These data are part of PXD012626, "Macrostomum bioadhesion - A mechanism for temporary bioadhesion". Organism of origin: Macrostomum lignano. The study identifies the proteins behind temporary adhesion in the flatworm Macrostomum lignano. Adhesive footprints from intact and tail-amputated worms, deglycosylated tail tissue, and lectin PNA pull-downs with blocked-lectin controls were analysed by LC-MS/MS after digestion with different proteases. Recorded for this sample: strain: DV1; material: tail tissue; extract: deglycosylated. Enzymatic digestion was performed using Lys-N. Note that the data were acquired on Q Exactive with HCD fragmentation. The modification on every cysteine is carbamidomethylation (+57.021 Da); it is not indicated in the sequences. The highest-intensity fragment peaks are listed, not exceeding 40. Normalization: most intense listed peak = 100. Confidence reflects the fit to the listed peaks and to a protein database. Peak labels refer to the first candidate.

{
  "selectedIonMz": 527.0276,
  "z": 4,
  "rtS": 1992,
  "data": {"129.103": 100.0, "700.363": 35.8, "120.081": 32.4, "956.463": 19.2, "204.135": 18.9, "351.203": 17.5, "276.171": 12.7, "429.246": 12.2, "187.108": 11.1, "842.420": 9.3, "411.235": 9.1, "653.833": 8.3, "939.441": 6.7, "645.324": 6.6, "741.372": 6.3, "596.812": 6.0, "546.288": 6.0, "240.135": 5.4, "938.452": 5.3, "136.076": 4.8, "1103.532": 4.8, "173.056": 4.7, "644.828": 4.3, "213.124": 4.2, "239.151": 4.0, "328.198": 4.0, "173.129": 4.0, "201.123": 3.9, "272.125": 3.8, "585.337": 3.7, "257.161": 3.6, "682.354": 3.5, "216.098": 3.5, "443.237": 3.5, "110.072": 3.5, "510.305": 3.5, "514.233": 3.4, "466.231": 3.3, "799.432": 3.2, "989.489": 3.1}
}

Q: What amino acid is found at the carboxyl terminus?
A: Glycine, symbol G.

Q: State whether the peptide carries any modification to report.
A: No, none.

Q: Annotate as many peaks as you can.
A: 204.135 -> y2 +KG | 351.203 -> y3 +F | 466.231 -> y4 +D | 546.288 -> y10++ | 596.812 -> y11++ +T | 653.833 -> y12++ +N | 257.161 -> b2 +KQ | 328.198 -> b3 +A | 429.246 -> b4 +T | 585.337 -> b6 +VG | 700.363 -> b7 +D | 799.432 -> b8 +V | 187.108 -> y2-NH3 | 644.828 -> y12-H2O++ | 645.324 -> y12-NH3++ | 239.151 -> b2-H2O | 240.135 -> b2-NH3 | 411.235 -> b4-H2O | 510.305 -> b5-H2O | 682.354 -> b7-H2O | 173.056 -> int. GD | 173.129 -> int. TV-CO | 201.123 -> int. TV | 216.098 -> int. NT | 272.125 -> int. VGD | 276.171 -> int. FK | 443.237 -> int. NTAR | 514.233 -> int. PGMLD | 120.081 -> imm F

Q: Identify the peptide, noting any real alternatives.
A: {"KQATVGDVNTARPGMLDFKG": "confident"}